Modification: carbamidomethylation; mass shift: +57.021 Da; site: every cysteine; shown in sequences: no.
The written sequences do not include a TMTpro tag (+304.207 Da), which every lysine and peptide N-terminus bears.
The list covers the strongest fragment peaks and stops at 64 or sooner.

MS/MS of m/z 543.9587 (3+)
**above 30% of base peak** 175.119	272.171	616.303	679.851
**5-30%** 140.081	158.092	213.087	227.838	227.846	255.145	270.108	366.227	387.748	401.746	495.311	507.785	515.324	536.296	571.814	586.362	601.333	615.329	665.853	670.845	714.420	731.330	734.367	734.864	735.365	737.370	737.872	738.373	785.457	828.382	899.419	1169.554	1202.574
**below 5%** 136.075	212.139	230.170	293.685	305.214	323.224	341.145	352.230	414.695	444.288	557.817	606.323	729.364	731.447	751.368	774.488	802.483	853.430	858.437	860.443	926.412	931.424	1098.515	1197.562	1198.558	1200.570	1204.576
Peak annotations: 175.119 (y1 +R), 272.171 (y2 +P), 616.303 (y6), 731.330 (y7 +D), 828.382 (y8 +P), 414.695 (y8++), 899.419 (y9 +A), 1098.515 (y11 +AQ), 1169.554 (y12 +A), 731.447 (b4), 366.227 (b4++), 802.483 (b5 +A), 401.746 (b5++), 507.785 (b7++ +PD), 536.296 (b8++ +G), 571.814 (b9++ +A), 615.329 (b10++ +S), 679.851 (b11++ +E), 158.092 (y1-NH3), 255.145 (y2-NH3), 515.324 (b2-NH3), 586.362 (b3-NH3), 293.685 (b3-NH3++), 714.420 (b4-NH3), 785.457 (b5-NH3), 606.323 (b10-H2O++), 670.845 (b11-H2O++), 774.488 (a5), 213.087 (internal PD), 270.108 (internal PDG), 341.145 (internal APDG), 305.214 (cleaved tag)
Putative peptide: RAAQAPDGASEPR
Assignment confidence: very high
Modifications: only the fixed ones; Chemical formula: C61[13C]7H113N21[15N]2O23; Calculated monoisotopic mass: 1628.8555 Da; Intensity explained: 68%; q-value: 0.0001; From protein: Breakpoint cluster region protein (BCR, P11274); Species: Homo sapiens; Neutral mass: 1628.854 Da

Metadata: The sample originates from Homo sapiens. Recorded for this sample: method: TMTpro 18-plex, Orbitrap HCD MS2. Protease: trypsin. MS2 fragmentation method: HCD.